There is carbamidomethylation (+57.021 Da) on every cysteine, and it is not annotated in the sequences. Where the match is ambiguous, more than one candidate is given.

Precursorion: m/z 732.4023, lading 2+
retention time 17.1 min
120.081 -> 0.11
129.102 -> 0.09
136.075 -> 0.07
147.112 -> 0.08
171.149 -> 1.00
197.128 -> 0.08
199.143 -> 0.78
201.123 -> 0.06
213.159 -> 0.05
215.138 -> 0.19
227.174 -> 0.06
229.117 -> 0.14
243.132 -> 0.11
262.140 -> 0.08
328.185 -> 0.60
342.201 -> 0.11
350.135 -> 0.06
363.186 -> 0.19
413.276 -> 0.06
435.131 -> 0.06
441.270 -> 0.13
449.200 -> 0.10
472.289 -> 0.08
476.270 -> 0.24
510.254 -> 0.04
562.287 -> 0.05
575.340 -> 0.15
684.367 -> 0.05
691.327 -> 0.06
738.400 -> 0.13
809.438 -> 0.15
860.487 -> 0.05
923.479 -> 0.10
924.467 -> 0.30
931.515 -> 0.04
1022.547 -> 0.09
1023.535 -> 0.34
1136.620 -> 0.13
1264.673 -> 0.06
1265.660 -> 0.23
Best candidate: VVEIVN(deam)AYVLTDK (confidence 0.98)
Mods: deamidation on N6
Elemental formula: C67H110N14O22
Calculated mass: 1462.7919 Da
Intensity explained: 87%
Bonds covered: 11 of 12
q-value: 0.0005
Labelled peaks: y1-H2O = 129.102, Imm-Y = 136.075, y1 = 147.112, a2 = 171.149, internal-LT-H2O = 197.128, b2 = 199.143, internal-VE-CO = 201.123, internal-IV = 213.159, internal-LT = 215.138, internal-VE = 229.117, internal-EI = 243.132, y2 = 262.140, b3 = 328.185, internal-VEI = 342.201, internal-N(deam)AY = 350.135, y3 = 363.186, a4 = 413.276, b4 = 441.270, internal-VN(deam)AY = 449.200, y4 = 476.270, y5 = 575.340, y6 = 738.400, y7 = 809.438, y8 = 924.467, y9 = 1023.535, y10 = 1136.620, y11 = 1265.660

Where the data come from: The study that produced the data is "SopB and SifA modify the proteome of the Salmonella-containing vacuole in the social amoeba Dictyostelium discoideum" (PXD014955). Species listed for the study: Dictyostelium discoideum and Salmonella enterica subsp. enterica serovar Typhimurium str. 14028S. Sample conditions: fraction: gel slice 3. The proteins were cleaved with trypsin. Fragmentation was carried out by HCD, with Q Exactive as the instrument.